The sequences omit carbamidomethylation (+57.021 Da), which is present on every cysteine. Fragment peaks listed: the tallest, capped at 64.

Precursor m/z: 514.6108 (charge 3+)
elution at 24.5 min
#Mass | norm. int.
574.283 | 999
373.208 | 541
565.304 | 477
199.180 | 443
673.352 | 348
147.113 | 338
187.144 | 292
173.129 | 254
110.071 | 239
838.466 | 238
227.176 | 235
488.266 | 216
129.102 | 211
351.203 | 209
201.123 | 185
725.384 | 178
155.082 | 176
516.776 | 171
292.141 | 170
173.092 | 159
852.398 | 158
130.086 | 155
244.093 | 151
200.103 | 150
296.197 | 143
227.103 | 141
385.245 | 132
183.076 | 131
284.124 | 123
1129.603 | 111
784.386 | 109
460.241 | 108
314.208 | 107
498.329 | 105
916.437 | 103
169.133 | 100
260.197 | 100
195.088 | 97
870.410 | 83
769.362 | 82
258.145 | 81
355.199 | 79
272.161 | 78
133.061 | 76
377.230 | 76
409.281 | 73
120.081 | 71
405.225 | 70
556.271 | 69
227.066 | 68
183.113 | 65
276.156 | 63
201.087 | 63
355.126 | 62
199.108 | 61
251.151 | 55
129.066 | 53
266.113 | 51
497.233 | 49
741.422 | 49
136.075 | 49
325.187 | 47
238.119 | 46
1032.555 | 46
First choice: ILSLAQDQVGGSPEK
Estimated confidence: very strong
Formula: C66H112N18O24
Precursor error: +0.6 ppm
Intensity explained: 56%
Measured neutral mass: 1540.811 Da
Annotated peaks: 147.113: y1, 276.156: y2, 373.208: y3, 460.241: y4, 574.283: y6, 673.352: y7, 916.437: y9, 227.176: b2, 314.208: b3, 498.329: b5, 741.422: b7, 129.102: y1-H2O, 130.086: y1-NH3, 258.145: y2-H2O, 355.199: y3-H2O, 556.271: y6-H2O, 784.386: y8-NH3, 296.197: b3-H2O, 409.281: b4-H2O, 199.180: a2, 173.129: int. LS-CO, 183.113: int. LS-H2O, 199.108: int. PE-CO, 200.103: int. AQ, 201.123: int. LS, 227.103: int. PE, 244.093: int. QD, 272.161: int. SLA, 385.245: int. LSLA
Likely co-fragmented peptide: EATIPGHLNSYTIK (3+), giving 201.087: b2, 260.197: y2, 725.384: y6, 838.466: y7, 1032.555: y9, 1129.603: y10

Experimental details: The enzyme used for digestion was trypsin. The spectra were recorded on Q Exactive.